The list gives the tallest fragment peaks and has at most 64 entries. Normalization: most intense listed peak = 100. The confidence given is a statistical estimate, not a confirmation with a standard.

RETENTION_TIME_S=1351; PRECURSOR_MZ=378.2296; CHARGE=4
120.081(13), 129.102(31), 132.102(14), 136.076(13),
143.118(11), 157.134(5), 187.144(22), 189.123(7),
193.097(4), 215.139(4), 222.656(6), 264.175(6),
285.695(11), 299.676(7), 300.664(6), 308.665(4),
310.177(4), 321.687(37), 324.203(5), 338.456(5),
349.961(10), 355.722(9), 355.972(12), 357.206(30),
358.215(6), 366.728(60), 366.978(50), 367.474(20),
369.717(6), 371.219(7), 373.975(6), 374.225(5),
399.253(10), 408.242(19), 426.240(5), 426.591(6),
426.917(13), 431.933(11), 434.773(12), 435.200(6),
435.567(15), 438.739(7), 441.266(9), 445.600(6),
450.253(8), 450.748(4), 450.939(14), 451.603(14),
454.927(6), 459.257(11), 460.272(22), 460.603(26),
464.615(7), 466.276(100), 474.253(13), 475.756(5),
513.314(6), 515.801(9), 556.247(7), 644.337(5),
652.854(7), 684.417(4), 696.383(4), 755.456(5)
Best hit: TIRRDAPAGRKVGL
Certainty: 99%
Modifications: none
Formula: C64H116N24O18
Calculated monoisotopic mass: 1508.8899 Da
Precursor error: -0.4 ppm
Bonds covered: 7 of 13
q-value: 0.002
Observed mass: 1508.889 Da
Fragment annotation: b5++ = 321.69, b6++ = 357.21, b13+++ M+1 = 460.60, a2+ = 187.14, b13+++ = 460.27, b11+++ = 408.24, y1+ = 132.10, y9++ = 434.77, y8++ = 399.25, b12+++ = 441.27, y2+ = 189.12, b4++ = 264.18, precursor-NH3++++ = 373.98, precursor-NH3++++ M+1 = 374.23, precursor++ = 755.46, b6-NH3+ = 696.38, b2+ = 215.14

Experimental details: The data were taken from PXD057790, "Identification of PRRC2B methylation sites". Sample: Homo sapiens. Sample details: strain: HEK 293T; extract: chymotrypsin digest. Protease: chymotrypsin. MS/MS on Q Exactive, fragmentation by HCD.